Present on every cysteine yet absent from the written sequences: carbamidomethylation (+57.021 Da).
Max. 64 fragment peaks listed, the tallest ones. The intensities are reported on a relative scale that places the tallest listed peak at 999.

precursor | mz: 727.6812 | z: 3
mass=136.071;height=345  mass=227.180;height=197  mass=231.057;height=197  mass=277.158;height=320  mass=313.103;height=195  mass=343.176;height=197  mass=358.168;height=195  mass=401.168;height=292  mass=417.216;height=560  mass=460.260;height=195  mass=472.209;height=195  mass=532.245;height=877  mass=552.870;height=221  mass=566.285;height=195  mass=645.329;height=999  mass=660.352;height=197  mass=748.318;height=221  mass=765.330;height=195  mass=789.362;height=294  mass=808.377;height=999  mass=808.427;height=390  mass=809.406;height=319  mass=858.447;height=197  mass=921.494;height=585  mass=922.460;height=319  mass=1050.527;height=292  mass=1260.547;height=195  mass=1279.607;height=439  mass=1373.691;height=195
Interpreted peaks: 231.057 [b2] | 343.176 [y3-NH3] | 401.168 [b4] | 417.216 [y4] | 532.245 [y5] | 645.329 [y6] | 921.494 [y8] | 1050.527 [y9] | 1279.607 [y11]
ID: DDVAFQIINDELYLDGNAR
Match probability: 0.90
Chemical formula: C95H145N25O34
Mass error: -7.7 ppm
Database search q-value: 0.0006
Observed mass: 2180.022 Da

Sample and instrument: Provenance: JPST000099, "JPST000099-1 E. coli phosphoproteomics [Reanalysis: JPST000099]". Derived from Escherichia coli. Experimental condition: extract: phosphopeptide enrichment. Proteins were proteolysed with trypsin. Instrument for these spectra: TripleTOF 5600.